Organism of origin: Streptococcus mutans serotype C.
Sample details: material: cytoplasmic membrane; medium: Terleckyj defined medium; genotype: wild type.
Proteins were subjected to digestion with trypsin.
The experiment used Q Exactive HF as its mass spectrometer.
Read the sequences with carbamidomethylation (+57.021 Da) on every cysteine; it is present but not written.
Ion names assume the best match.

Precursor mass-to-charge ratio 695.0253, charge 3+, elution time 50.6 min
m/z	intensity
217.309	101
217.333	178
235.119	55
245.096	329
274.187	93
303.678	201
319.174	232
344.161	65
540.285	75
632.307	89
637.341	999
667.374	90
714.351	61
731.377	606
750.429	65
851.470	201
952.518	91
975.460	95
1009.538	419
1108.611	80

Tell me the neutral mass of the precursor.
2082.054 Da, from (m/z − 1.00728) × 3.

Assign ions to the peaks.
  637.341 y5
  731.377 b6
  1009.538 y9
  245.096 PM(+15.99) internal
  319.174 y5(2+)
  851.470 y7
  975.460 b8
  274.187 y2
  952.518 y8
  667.374 b6-CH4SO
  632.307 b5
  1108.611 y10
  540.285 y4
  344.161 VPM(+15.99) internal
  750.429 y6
  714.351 b6-NH3
  235.119 PH internal

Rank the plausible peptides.
KNM(+15.99)IEVPM(+15.99)VGTTIPHEVR - 99%

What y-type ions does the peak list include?
y2, y4, y5, y6, y7, y8, y9 and y10.